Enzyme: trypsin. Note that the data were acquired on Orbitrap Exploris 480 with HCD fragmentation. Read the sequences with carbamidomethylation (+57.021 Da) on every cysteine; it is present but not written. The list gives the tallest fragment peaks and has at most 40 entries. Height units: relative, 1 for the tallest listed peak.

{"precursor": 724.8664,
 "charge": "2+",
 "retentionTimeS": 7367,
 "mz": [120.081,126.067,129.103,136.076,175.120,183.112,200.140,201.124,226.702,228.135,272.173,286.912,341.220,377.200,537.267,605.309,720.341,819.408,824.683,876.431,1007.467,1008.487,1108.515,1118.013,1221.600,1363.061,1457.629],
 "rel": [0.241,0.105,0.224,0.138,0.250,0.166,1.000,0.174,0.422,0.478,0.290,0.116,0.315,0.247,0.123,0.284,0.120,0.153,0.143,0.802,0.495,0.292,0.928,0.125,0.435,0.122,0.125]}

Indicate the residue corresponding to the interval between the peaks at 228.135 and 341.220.
The observed gap, 113.085, agrees with the residue mass of leucine or isoleucine (L/I), 113.084.

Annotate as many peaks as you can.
{"y1 +R": 175.120, "y3 +MA": 377.200, "y5 +ID": 605.309, "y6 +D": 720.341, "y7 +V": 819.408, "y8 +G": 876.431, "y9 +M": 1007.467, "y10 +T": 1108.515, "y11 +L": 1221.600, "b2 +NL": 228.135, "b3 +L": 341.220, "a2": 200.140}

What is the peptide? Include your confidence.
NLLTMGVDIDMAR (near certain)

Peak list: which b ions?
b2 and b3.

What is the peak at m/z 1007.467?
m/z: 1007.467 | Ion: y9 | Description: the last 9 residues (MGVDIDMAR), charge 1+